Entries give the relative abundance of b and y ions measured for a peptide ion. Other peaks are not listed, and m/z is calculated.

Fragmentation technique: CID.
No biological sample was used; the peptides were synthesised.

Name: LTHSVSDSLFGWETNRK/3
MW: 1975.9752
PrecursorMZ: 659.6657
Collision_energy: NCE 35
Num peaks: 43
209.1321 1 y(3)^2
215.1390 3 b(2)
220.1186 1 b(4)^2
259.6559 2 y(4)^2
303.2139 2 y(2)
313.1689 2 b(6)^2
324.1772 2 y(5)^2
352.1979 7 b(3)
414.1983 2 b(8)^2
417.2169 9 y(6)^2
417.2568 9 y(3)
439.2299 7 b(4)
445.7276 13 y(7)^2
518.3045 11 y(4)
519.2618 15 y(8)^2
538.2984 7 b(5)
544.2745 5 b(10)^2
575.8038 4 y(9)^2
619.3198 29 y(10)^2
625.3304 15 b(6)
647.3471 33 y(5)
676.8333 4 y(11)^2
720.3493 40 y(12)^2
730.3463 5 b(13)^2
740.3574 5 b(7)
769.8835 37 y(13)^2
780.8701 2 b(14)^2
813.3995 100 y(14)^2
827.3893 2 b(8)
833.4265 8 y(6)
837.8915 5 b(15)^2
881.9290 49 y(15)^2
890.4479 14 y(7)
915.9421 10 b(16)^2
932.4528 4 y(16)^2
940.4734 6 b(9)
1037.5164 5 y(8)
1087.5419 3 b(10)
1144.5634 4 b(11)
1150.6003 1 y(9)
1237.6324 1 y(10)
1330.6426 1 b(12)
1459.6852 1 b(13)

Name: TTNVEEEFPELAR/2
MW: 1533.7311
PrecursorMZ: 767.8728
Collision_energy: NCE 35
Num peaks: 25
246.1561 4 y(2)
317.1456 5 b(3)
359.2401 4 y(3)
416.2140 16 b(4)
431.2269 1 y(7)^2
488.2827 4 y(4)
495.7482 1 y(8)^2
545.2566 10 b(5)
585.3355 100 y(5)
666.8251 10 y(11)^2
674.2991 10 b(6)
717.3490 1 y(12)^2
732.4039 58 y(6)
803.3417 15 b(7)
861.4465 30 y(7)
950.4102 29 b(8)
990.4891 42 y(8)
1047.4629 2 b(9)
1119.5317 70 y(9)
1176.5055 2 b(10)
1218.6001 9 y(10)
1289.5896 6 b(11)
1332.6431 5 y(11)
1360.6267 4 b(12)
1433.6907 1 y(12)

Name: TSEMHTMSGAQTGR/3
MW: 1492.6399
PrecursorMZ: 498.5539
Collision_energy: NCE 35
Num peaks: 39
167.0977 1 y(3)^2
175.1190 1 y(1)
189.0870 11 b(2)
231.1270 4 y(4)^2
232.1404 6 y(2)
266.6455 2 y(5)^2
295.1562 3 y(6)^2
318.1296 1 b(3)
333.1881 22 y(3)
338.6723 11 y(7)^2
344.1420 2 b(6)^2
404.1925 1 y(8)^2
409.6622 8 b(7)^2
449.1701 2 b(4)
453.1782 5 b(8)^2
454.7164 4 y(9)^2
461.2467 38 y(4)
481.6890 7 b(9)^2
517.2075 7 b(10)^2
523.2458 7 y(10)^2
532.2838 6 y(5)
581.2368 14 b(11)^2
586.2289 3 b(5)
588.7661 11 y(11)^2
589.3052 25 y(6)
631.7606 4 b(12)^2
653.2874 100 y(12)^2
660.2714 1 b(13)^2
676.3373 24 y(7)
696.8033 32 y(13)^2
807.3777 2 y(8)
818.3171 6 b(7)
905.3492 4 b(8)
908.4254 1 y(9)
962.3706 2 b(9)
1033.4077 3 b(10)
1045.4844 1 y(10)
1161.4663 1 b(11)
1176.5248 1 y(11)